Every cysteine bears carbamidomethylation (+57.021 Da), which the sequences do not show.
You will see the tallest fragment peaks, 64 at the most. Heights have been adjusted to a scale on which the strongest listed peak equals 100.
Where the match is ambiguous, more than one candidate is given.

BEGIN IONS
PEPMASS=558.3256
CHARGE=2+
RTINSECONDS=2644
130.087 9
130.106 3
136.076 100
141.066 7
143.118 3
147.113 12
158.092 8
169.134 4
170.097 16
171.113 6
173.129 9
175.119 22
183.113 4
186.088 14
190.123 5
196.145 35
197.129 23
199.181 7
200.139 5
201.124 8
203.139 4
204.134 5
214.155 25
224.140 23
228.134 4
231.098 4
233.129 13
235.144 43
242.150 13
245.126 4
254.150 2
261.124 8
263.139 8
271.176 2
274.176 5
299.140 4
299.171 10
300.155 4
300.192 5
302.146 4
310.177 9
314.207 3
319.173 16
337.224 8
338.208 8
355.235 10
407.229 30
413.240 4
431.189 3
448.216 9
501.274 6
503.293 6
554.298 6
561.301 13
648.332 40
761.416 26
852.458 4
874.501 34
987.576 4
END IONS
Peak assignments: [(158.092, "y1-NH3+"), (175.119, "y1+"), (214.155, "a2+"), (224.140, "b2-H2O+"), (242.150, "b2+"), (245.126, "y2-NH3+"), (300.155, "internal-LEG"), (302.146, "y3-NH3+"), (314.207, "internal-LLS"), (319.173, "y3+"), (337.224, "b3-H2O+"), (338.208, "b3-NH3+"), (355.235, "b3+"), (431.189, "y4-NH3+"), (448.216, "y4+"), (561.301, "y5+"), (648.332, "y6+"), (761.416, "y7+"), (874.501, "y8+"), (987.576, "y9+")]
Peptide candidates:
- QLLLSLEGSR: 0.99
Chemical formula: C48H86N14O16
Precursor error: +1.8 ppm
Cleavages seen: 8 of 9
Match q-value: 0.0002
Protein match: Chondroitin sulfate proteoglycan 4 (CSPG4, F6T201)
Protein's organism: Equus caballus

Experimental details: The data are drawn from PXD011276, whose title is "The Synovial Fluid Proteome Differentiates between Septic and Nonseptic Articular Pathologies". Species: Equus caballus. Proteins were cut into peptides with trypsin. Recorded on Q Exactive.